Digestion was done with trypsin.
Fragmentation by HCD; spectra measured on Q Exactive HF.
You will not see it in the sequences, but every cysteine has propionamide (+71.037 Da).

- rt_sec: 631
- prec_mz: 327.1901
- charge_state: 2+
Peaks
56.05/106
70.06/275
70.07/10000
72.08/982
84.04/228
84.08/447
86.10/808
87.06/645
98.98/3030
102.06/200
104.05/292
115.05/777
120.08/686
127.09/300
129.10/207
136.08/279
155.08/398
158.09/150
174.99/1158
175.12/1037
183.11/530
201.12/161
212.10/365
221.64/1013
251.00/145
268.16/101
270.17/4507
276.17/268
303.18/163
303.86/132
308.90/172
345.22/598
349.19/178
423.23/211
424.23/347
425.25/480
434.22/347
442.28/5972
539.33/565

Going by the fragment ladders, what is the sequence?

At charge 2+, a precursor m/z of 327.1901 gives a neutral mass of 652.366 Da.

y ladder as read from the C-terminus, with water plus a proton (19.018) as the base:
y1 175.12: +156.10 = R
y3 345.22: +170.10 = a gap that fits A + V, or G + L/I (order open)
y4 442.28: +97.06 = P
y5 539.33: +97.05 = P
Last y ion to whole peptide (MH+): 114.04 = a gap consistent with N, or G + G

Starting from a proton (1.007), the b series reads from the N-terminus:
b 115.05: +114.04 = a gap consistent with N, or G + G
b 212.10: +97.05 = P

Combined: <114.04>PP<170.10>R. These steps give only the mass of each gap.

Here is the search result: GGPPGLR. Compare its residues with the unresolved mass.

GG weighs 114.043, for the gap of 114.04.
GL weighs 170.106, for the gap of 170.10.
Its calculated mass is 652.366 Da, and the precursor gives 652.366.

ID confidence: 90%
What each peak is:
- 175.12: y1
- 345.22: y3
- 442.28: y4
- 221.64: y4++
- 539.33: y5
- 270.17: y5++
- 115.05: b2
- 212.10: b3
- 158.09: y1-NH3
- 425.25: y4-NH3
- 87.06: a2
- 127.09: GP-CO internal
- 155.08: GP internal
- 268.16: PGL internal
- 70.07: imm P
- 86.10: imm L/I